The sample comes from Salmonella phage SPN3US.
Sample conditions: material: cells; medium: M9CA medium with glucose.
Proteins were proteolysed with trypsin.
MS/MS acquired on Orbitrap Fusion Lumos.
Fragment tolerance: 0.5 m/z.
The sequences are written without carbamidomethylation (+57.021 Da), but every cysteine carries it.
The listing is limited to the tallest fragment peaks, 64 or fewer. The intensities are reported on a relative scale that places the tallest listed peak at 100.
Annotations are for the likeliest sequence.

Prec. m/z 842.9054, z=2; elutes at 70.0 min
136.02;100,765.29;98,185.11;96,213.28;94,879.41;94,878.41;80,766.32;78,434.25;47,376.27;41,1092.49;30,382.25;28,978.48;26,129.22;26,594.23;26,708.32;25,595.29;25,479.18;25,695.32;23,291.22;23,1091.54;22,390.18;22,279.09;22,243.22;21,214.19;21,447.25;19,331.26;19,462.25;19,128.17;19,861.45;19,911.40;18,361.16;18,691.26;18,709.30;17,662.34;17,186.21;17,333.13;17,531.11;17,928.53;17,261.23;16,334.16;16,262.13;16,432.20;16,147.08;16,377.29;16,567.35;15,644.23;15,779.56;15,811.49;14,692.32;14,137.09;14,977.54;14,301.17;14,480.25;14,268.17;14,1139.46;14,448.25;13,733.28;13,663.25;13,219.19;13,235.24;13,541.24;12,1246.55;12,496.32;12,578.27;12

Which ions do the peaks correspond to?
147.08  y1 +K
261.23  y2 +N
479.18  y3 +W(+31.99)
765.29  y6 +GND
878.41  y7 +L
213.28  b2 +VL
376.27  b3 +Y
447.25  b4 +A
243.22  y2-H2O
185.11  a2
594.23  y4 or b5
691.26  b6-NH3 or y5-NH3
708.32  y5 or b6
977.54  b9 or y8
1091.54  y9 or b10
136.02  immonium Y

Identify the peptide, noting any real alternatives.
{"VLYAM(+15.99)NVLGNDW(+31.99)NK": "good, 90%"}

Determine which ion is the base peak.
mz=136.02; ion=immonium Y; description=the immonium ion of tyrosine

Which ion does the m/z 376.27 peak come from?
The peak at m/z 376.27 is assigned to b3, which represents the first 3 residues (VLY), charge 1+.

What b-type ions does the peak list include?
b2, b3 and b4.